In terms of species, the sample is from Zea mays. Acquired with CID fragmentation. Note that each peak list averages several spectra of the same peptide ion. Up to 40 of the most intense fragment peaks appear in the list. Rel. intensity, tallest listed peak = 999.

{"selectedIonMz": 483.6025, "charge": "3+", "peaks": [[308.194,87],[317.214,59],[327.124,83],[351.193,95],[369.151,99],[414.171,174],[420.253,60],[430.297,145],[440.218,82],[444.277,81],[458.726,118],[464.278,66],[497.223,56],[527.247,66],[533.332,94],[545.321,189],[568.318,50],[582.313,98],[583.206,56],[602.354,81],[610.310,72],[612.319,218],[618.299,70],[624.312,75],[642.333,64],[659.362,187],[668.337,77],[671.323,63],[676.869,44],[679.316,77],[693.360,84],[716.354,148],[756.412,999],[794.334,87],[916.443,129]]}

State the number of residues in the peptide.
It contains 13 residues.

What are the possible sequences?
PKPPIC[+57.0215]PNDLGLK (near certain, 99%)

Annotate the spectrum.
{"308.19": "internal-PPI", "317.21": "y3", "327.12": "internal-PND", "420.25": "b4", "430.30": "y4", "458.73": "y8++", "497.22": "internal-PNDLG", "533.33": "b5", "545.32": "y5", "610.31": "internal-PNDLGL", "612.32": "y11++", "642.33": "y6-NH3", "659.36": "y6", "679.32": "internal-PPIC[+57.0215]PN", "693.36": "b6", "756.41": "y7", "916.44": "y8"}

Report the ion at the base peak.
m/z: 756.412 | Ion: y7 | Description: the last 7 residues (PNDLGLK), charge 1+

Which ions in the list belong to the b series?
b4, b5 and b6.

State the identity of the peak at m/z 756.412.
Peak m/z 756.412 -> y7: the last 7 residues (PNDLGLK), charge 1+.